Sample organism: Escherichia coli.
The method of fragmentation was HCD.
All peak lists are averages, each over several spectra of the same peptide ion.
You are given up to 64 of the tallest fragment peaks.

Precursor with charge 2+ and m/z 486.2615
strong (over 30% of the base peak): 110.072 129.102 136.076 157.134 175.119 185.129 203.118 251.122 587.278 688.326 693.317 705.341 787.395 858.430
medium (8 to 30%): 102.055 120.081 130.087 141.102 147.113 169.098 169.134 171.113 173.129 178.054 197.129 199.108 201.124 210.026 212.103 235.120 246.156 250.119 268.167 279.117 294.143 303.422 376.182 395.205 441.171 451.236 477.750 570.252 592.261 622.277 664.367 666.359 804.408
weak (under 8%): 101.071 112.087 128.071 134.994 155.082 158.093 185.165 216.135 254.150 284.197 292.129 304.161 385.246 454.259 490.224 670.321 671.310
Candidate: IAVTPNNDK
Estimated probability: 99%
Modified residues: none; Calculated monoisotopic mass: 970.5084 Da; Matched intensity: 41%; Cleavages seen: 7 of 8; Stretches of unproven order: N7-D8
Annotated peaks: 129.102 -> y1-H2O, 587.278 -> y5, 185.129 -> b2, 157.134 -> a2, 787.395 -> y7, 688.326 -> y6, 858.430 -> y8, 147.113 -> y1, 130.087 -> y1-NH3, 294.143 -> y5++, 477.750 -> parent-NH3++, 570.252 -> y5-NH3, 441.171 -> internal PNND, 376.182 -> y3, 284.197 -> b3, 490.224 -> y4, 670.321 -> y6-H2O, 385.246 -> b4